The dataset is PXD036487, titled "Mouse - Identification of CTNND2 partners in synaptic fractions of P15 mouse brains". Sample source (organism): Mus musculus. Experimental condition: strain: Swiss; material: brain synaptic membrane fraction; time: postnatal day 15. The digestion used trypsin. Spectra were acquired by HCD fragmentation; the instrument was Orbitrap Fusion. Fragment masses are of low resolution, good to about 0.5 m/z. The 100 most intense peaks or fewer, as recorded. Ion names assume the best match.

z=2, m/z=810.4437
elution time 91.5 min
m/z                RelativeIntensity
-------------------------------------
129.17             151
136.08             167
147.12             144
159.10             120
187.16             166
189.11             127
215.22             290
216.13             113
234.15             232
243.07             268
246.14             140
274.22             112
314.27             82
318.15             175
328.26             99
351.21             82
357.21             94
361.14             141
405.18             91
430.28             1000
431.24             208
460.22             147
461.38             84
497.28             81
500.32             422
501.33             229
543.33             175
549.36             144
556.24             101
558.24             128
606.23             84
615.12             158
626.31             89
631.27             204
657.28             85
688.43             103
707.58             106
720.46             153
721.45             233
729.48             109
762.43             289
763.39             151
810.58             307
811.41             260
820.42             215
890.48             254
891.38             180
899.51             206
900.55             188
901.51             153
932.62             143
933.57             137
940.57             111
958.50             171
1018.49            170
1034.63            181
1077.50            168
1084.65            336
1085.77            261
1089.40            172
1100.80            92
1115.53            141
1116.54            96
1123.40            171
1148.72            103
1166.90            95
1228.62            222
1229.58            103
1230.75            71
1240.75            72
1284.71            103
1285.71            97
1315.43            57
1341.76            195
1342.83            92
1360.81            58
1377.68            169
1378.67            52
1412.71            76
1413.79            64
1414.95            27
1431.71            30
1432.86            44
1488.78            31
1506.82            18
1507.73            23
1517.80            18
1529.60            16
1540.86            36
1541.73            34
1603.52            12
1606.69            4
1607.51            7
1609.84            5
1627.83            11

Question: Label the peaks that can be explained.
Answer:
129.17,y1-18
147.12,y1
159.10,immonium W
189.11,b2
234.15,y2
318.15,b3-18
405.18,b4-18
430.28,y4
431.24,y4 M+1
543.33,y5
721.45,b7
729.48,y6
899.51,y8
1077.50,b10
1084.65,y10
1085.77,y10 M+1
1284.71,y12
1285.71,y12 M+1
1431.71,y13

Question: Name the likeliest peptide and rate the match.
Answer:
  STFSLGQGLWLPVSK (prob. 99%)

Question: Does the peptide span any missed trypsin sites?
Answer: The peptide contains none.

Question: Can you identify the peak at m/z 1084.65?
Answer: That peak, m/z 1084.65, is y10: the last 10 residues (GQGLWLPVSK), charge 1+.

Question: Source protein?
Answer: Astrotactin-2 (Astn2, Q80Z10), residues 598 to 612; the same sequence is also encoded elsewhere (other genes: 1).

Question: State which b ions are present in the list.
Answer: b2, b7 and b10.